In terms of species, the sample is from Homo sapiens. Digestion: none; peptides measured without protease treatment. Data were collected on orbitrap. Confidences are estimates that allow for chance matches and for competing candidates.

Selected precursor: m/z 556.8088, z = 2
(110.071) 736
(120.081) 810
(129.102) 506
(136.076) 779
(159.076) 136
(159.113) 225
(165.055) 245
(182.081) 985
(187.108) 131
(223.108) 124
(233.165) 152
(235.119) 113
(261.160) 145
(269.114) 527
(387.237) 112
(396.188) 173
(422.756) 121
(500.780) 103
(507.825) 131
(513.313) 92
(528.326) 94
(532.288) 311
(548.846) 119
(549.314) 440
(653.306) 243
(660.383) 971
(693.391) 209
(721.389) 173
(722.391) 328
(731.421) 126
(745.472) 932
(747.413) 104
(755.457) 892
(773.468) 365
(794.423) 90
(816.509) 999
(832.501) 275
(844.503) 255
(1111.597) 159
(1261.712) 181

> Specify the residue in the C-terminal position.
Residue: tyrosine (Y).

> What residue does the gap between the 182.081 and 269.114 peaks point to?
The peaks are 87.033 apart, matching serine (S) with residue mass 87.032.

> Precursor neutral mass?
Result 1111.603 Da; calc: (m/z − 1.00728) × 2.

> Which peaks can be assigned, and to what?
182.081 -> y1 +Y | 269.114 -> y2 +S | 261.160 -> b2 +FL | 532.288 -> b4 +RD | 660.383 -> b5 +K | 773.468 -> b6 +I | 387.237 -> b6++ | 844.503 -> b7 +A | 422.756 -> b7++ | 755.457 -> b6-H2O | 233.165 -> a2 | 745.472 -> a6 | 816.509 -> a7 | 159.076 -> int. AS | 513.313 -> int. LRDK | 120.081 -> immonium F | 136.076 -> immonium Y

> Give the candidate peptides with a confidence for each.
FLRDKIASY (99%)